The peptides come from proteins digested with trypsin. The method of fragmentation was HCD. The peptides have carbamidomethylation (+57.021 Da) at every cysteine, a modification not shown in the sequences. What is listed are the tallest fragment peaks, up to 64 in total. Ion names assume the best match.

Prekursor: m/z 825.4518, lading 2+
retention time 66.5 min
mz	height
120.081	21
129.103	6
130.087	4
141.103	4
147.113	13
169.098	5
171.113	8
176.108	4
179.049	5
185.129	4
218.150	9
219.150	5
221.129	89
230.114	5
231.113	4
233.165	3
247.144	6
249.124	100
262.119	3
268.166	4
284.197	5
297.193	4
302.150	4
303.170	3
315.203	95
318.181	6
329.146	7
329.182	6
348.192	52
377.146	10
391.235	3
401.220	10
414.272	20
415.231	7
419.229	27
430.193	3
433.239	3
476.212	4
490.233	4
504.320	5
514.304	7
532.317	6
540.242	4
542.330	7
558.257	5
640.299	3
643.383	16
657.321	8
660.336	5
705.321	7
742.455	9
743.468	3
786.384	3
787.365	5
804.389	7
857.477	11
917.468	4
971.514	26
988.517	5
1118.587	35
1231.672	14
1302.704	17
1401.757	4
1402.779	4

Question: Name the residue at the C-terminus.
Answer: K = lysine.

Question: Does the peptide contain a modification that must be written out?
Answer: No reportable modification.

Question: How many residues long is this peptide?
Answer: Residue count: 15.

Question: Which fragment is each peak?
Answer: 147.113 (y1); 218.150 (y2); 315.203 (y3); 414.272 (y4); 542.330 (y5); 643.383 (y6); 857.477 (y8); 971.514 (y9); 1118.587 (y10); 1231.672 (y11); 1302.704 (y12); 249.124 (b2); 348.192 (b3); 419.229 (b4); 532.317 (b5); 129.103 (y1-H2O); 130.087 (y1-NH3); 297.193 (y3-H2O); 231.113 (b2-H2O); 401.220 (b4-H2O); 514.304 (b5-H2O); 221.129 (a2); 391.235 (a4); 504.320 (a5); 141.103 (int. PA-CO); 169.098 (int. PA); 171.113 (int. VA); 185.129 (int. AL); 219.150 (int. FV-CO); 230.114 (int. TQ); 247.144 (int. FV); 262.119 (int. FN); 268.166 (int. VPA); 284.197 (int. VAL); 318.181 (int. FVA); 329.146 (int. NDV); 329.182 (int. VTQ); 377.146 (int. FND); 430.193 (int. NDVT); 476.212 (int. FNDV); 490.233 (int. LFND); 120.081 (imm F)

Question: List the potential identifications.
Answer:
1) TFVALFNDVTQVPAK (confidence 99%)

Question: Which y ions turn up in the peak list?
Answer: y1, y2, y3, y4, y5, y6, y8, y9, y10, y11 and y12.

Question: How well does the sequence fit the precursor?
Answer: Calculated m/z 825.4485 implies an error of +4.0 ppm.